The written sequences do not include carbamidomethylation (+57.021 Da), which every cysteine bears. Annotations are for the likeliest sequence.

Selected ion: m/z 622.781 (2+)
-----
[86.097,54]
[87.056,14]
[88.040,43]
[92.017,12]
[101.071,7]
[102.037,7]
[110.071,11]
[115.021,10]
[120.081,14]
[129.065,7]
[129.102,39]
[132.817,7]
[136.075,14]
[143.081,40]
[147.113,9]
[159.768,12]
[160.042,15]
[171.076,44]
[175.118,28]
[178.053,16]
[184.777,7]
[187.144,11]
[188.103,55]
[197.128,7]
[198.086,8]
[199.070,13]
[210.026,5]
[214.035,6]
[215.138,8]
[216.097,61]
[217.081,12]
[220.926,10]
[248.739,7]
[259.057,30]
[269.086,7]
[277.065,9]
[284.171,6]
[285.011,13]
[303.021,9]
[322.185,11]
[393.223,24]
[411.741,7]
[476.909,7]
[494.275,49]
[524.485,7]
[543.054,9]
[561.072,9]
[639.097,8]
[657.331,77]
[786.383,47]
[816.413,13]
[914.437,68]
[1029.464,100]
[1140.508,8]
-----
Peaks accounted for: 175.118: y1 +R, 322.185: y2 +F, 393.223: y3 +A, 494.275: y4 +T, 657.331: y5 +Y, 786.383: y6 +E, 914.437: y7 +Q, 1029.464: y8 +D, 216.097: b2 +NT, 198.086: b2-H2O, 199.070: b2-NH3, 87.056: a1, 188.103: a2, 217.081: internal-TD, 88.040: imm D, 101.071: imm Q, 120.081: imm F, 136.075: imm Y
What it could be:
- NTDQEYTAFR [99%]
Chemical formula: C53H77N15O20
Calculated mass: 1243.5469 Da
Explained intensity: 57%
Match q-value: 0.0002
Species: Homo sapiens
Neutral mass: 1243.547 Da

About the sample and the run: The sample under study is from Homo sapiens. Experimental condition: material: cerebrospinal fluid. Cleaved with trypsin. The spectra were recorded on Q Exactive. Peaks come from MaxQuant's processed lists, in which most multiply charged fragments are given as 1+.